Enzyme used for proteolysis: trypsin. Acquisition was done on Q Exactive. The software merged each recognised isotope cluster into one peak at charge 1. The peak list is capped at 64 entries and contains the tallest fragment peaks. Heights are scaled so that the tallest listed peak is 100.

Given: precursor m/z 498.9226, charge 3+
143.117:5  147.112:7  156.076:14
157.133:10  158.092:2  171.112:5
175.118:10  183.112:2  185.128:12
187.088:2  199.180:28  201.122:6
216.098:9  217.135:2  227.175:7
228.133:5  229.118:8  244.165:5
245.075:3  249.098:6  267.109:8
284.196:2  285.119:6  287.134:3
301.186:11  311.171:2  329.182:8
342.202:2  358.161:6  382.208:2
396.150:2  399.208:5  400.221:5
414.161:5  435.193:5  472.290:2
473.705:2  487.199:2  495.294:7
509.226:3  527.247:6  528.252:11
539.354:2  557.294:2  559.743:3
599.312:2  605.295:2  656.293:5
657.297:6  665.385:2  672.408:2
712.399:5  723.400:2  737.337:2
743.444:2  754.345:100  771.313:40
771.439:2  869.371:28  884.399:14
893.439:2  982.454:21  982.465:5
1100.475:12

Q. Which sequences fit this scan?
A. IATGGIIDPEESHR (99%)

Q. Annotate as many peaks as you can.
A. int GI-CO = 143.12; a2 = 157.13; y1-NH3 = 158.09; int GI = 171.11; y1 = 175.12; b2 = 185.13; int II-CO = 199.18; int ID-CO = 201.12; int TGG = 216.10; int II = 227.18; int GGI = 228.13; int ID = 229.12; int GII = 284.20; int ATGG = 287.13; int TGGI = 329.18; int IID = 342.20; b5-H2O = 382.21; y3 = 399.21; b5 = 400.22; y7++ = 435.19; b6-H2O = 495.29; y4 = 528.25; y11++ = 605.30; y5 = 657.30; b8-H2O = 723.40; y6 = 754.35; y7 = 869.37; y8 = 982.45

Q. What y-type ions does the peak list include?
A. y1, y3, y4, y5, y6, y7, y8 and y11.

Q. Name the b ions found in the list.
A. b2 and b5.

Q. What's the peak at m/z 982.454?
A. At m/z 982.454: y8, corresponding to the last 8 residues (IDPEESHR), charge 1+.